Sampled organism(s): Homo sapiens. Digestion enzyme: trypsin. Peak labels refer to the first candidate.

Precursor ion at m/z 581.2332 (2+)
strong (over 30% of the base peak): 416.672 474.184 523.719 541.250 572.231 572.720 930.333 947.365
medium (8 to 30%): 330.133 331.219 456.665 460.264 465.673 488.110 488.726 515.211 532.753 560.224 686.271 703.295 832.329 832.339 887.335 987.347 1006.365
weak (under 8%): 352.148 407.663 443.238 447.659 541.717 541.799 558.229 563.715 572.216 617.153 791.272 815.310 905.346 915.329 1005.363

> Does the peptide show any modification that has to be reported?
Yes. To report: phosphorylation on Y5.

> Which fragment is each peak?
331.219: y2
460.264: y3
703.295: y4
352.148: y4(2+)
832.339: y5
416.672: y5(2+)
947.365: y6
474.184: y6(2+)
523.719: y7(2+)
330.133: b3
987.347: b7
443.238: y3-17
686.271: y4-17
815.310: y5-17
407.663: y5-18(2+)
930.333: y6-17
465.673: y6-17(2+)
515.211: y7-17(2+)
572.231: precursor-18(2+)
572.720: precursor-17(2+)
488.110: DEY(ph) internal
617.153: DEY(ph)E internal

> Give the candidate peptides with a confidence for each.
DVDEY(ph)ERR (prob. 99%)

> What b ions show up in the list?
b3 and b7.

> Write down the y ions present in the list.
y2, y3, y4, y5, y6 and y7.